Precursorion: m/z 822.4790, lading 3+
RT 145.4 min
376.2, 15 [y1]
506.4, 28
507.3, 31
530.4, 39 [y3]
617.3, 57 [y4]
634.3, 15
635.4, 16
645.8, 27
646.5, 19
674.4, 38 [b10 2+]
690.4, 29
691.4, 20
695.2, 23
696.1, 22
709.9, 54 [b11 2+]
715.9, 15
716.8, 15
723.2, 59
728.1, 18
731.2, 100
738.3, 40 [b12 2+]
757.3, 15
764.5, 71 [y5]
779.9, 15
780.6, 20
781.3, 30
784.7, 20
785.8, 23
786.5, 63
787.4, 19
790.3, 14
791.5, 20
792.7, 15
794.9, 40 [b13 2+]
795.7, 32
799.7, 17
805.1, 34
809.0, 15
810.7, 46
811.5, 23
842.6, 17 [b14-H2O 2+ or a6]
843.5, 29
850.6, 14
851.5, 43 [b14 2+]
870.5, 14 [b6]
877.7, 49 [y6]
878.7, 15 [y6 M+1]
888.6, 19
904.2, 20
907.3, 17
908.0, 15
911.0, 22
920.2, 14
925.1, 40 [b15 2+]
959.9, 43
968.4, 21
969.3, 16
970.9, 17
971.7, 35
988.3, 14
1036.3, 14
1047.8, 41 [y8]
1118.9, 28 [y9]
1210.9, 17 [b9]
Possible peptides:
1) (tmt)-TPEAIEVLQHAGLLFSPGK(tmt) (confidence 0.99)
Precursor mass error: +2.3 ppm
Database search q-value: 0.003

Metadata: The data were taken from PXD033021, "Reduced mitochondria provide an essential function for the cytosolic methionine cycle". The sample was taken from Paratrimastix pyriformis. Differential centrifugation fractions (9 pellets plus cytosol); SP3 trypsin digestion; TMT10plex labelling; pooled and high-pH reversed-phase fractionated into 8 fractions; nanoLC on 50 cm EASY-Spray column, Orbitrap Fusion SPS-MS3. The peptides result from digestion with trypsin. Instrument: Orbitrap Fusion, CID. Fragment masses are of low resolution, good to about 0.5 m/z.